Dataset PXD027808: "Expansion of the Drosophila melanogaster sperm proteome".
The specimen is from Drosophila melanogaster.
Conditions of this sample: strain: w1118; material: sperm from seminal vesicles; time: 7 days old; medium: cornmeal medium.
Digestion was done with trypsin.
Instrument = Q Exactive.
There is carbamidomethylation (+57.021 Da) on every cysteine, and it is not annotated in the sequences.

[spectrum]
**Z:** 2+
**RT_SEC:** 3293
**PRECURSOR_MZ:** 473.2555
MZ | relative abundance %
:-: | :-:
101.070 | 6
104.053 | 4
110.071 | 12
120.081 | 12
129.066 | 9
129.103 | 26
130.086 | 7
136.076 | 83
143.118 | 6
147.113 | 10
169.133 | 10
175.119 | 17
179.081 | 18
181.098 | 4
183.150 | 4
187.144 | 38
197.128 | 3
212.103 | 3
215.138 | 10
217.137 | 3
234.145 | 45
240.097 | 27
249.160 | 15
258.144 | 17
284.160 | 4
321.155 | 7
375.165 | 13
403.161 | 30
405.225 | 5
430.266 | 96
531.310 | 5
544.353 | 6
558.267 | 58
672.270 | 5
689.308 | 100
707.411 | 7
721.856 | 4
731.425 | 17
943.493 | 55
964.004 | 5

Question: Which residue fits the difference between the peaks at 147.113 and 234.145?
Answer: Difference 87.032, in line with serine (S) (residue mass 87.032).

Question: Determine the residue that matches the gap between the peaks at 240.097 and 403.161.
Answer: The separation is 163.064, consistent with tyrosine (Y) at residue mass 163.063.

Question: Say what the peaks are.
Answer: 147.113 y1, 234.145 y2, 430.266 y4, 240.097 b2, 403.161 b3, 129.103 y1-H2O, 130.086 y1-NH3, 212.103 a2, 375.165 a3, 284.160 int PVS, 101.070 imm(Q), 136.076 imm(Y)

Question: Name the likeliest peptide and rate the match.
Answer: (pyro)-QQYIPVSK
Reliability: 98%
Alternative assignments: none in contention